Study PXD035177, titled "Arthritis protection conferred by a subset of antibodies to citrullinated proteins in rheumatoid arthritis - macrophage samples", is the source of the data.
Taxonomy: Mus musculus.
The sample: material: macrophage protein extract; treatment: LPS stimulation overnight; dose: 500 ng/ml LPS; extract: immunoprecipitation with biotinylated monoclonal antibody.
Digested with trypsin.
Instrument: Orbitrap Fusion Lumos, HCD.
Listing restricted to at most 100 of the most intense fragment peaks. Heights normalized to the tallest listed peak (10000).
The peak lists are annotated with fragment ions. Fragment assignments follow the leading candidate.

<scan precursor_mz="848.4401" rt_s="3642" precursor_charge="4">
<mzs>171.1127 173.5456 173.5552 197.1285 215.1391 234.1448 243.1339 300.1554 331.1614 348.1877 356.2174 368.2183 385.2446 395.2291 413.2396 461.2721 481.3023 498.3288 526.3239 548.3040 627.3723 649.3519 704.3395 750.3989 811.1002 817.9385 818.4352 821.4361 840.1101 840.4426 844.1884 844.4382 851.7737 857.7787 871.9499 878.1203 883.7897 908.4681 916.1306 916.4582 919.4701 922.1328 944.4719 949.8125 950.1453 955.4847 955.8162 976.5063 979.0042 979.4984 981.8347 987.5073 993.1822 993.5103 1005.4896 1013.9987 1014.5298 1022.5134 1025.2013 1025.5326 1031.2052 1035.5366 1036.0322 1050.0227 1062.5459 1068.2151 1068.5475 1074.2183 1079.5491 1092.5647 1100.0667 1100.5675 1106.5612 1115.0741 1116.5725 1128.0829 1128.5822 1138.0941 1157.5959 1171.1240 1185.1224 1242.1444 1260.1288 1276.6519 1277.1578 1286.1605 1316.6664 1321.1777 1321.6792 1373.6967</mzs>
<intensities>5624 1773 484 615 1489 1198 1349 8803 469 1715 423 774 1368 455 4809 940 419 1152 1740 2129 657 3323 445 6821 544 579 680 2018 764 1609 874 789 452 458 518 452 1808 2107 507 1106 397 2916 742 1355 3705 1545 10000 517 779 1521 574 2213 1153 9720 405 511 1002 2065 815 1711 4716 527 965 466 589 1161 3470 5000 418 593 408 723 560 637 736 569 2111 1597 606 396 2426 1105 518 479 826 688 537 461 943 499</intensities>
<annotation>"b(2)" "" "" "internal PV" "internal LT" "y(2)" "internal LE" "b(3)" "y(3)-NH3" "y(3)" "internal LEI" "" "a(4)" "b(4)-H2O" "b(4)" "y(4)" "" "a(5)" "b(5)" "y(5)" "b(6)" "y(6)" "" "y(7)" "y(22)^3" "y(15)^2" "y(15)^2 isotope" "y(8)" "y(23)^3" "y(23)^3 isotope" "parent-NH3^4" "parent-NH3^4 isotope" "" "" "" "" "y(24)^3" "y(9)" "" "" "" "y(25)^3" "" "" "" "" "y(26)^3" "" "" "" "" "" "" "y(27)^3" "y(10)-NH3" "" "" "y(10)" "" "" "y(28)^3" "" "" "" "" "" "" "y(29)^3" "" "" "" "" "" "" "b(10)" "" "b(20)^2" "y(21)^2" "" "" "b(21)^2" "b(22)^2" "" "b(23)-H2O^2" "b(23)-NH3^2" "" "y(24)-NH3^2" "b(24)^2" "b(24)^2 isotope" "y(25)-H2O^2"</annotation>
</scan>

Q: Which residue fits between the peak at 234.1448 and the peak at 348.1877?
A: The distance between the peaks is 114.0429, which fits the residue mass of asparagine (N), 114.0429.

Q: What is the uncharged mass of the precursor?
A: The value is 3389.731 Da, the product of (m/z − 1.00728) and 4.

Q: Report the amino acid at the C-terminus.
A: K = lysine.

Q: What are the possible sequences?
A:
#1 GLEILTDMSRPVQ(deam)LSDRETLLNSATTSLNSK 85%
#2 something else 15%

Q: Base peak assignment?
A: For m/z 955.8162, the assignment is y(26)^3: the last 26 residues (TDMSRPVQLSDRETLLNSATTSLNSK), charge 3+.

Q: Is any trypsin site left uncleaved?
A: The peptide has 1, after R17.

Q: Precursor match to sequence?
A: Error -1.0 ppm vs. calculated m/z 848.4410.